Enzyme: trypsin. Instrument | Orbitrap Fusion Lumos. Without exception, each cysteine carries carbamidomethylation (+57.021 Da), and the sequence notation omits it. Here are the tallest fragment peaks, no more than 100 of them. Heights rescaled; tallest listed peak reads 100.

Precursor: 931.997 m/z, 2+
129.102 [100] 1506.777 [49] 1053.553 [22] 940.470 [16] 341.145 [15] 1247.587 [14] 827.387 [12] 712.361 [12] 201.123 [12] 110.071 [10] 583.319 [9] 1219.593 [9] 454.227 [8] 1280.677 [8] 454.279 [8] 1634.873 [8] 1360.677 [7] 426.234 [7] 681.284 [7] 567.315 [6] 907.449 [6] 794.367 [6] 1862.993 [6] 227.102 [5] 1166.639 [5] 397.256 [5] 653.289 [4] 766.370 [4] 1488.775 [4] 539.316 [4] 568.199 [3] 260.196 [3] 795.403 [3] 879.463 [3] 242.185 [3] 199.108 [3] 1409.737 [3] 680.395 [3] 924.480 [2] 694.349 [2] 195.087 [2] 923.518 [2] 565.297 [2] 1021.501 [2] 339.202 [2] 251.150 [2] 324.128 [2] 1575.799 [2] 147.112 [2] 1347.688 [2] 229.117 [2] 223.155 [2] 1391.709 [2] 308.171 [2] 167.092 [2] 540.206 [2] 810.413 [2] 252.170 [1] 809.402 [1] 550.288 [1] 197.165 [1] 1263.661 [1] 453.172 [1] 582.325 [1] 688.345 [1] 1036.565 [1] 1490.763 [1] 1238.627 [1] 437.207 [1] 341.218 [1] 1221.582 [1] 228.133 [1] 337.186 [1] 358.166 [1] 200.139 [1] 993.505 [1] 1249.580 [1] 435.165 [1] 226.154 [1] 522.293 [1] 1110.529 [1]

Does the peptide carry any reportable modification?
No modification to report.

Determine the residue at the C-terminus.
That is lysine (K).

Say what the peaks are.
{"147.112": "y1", "260.196": "y2", "397.256": "y3", "454.279": "y4", "712.361": "y6", "827.387": "y7", "940.470": "y8", "1053.553": "y9", "1166.639": "y10", "1506.777": "y13", "1634.873": "y14", "229.117": "b2", "923.518": "b8", "1280.677": "b11", "129.102": "y1-H2O", "242.185": "y2-H2O", "694.349": "y6-H2O", "1488.775": "y13-H2O", "339.202": "b3-H2O", "565.297": "b5-H2O", "567.315": "b10-H2O++", "1391.709": "b12-H2O", "201.123": "a2", "1862.993": "p", "167.092": "int(GH-CO)", "195.087": "int(GH)", "199.108": "int(PE-CO)", "200.139": "int(NI-CO)", "223.155": "int(HI-CO)", "226.154": "int(KP)", "227.102": "int(PE)", "228.133": "int(NI)", "251.150": "int(HI)", "308.171": "int(GHI)", "324.128": "int(EGH)", "341.145": "int(PEN)", "341.218": "int(NIL)", "453.172": "int(EEGH)", "454.227": "int(PENI)", "680.395": "int(PENILL)", "110.071": "imm(H)"}

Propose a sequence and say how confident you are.
DLKPENILLDEEGHIK (very strong, 99%)

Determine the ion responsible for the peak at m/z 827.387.
The ion y7 accounts for m/z 827.387: the last 7 residues (DEEGHIK), charge 1+.

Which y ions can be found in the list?
y1, y2, y3, y4, y6, y7, y8, y9, y10, y13 and y14.